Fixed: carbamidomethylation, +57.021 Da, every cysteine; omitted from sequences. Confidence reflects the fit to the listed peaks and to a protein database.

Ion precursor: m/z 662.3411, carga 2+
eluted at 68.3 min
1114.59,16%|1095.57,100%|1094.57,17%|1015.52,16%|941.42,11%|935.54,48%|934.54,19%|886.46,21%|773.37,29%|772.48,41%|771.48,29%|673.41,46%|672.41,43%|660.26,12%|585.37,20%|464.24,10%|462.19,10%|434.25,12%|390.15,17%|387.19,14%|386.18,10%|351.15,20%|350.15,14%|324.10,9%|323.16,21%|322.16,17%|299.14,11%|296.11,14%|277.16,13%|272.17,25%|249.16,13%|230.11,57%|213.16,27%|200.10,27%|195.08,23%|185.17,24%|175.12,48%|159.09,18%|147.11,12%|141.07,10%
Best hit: TQCYVSPVTIR
ID confidence: 99%
Modified residues: only the fixed ones | Formula: C57H94N16O18S | Mass error: +1.8 ppm | Share of listed intensity explained: 27% | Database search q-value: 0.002 | Source protein: Ferritin (Q06FJ5) | Taxon: Bombyx mori | Neutral mass: 1322.668 Da | Peptide ends: one end was not made by the enzyme
Peak identities: y1 175.12 | b2 230.11 | b3 390.15 | y5 585.37 | y6 672.41 | y7 771.48 | y8 934.54 | y9 1094.57

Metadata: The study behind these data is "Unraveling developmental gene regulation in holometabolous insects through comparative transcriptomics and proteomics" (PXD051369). The origin of the sample is Bombyx mori. Experimental condition: material: whole animal; time: egg, freshly laid (white); stage: egg. Proteolytic enzyme: trypsin. Instrument: Orbitrap Exploris 480 (fragmentation by HCD).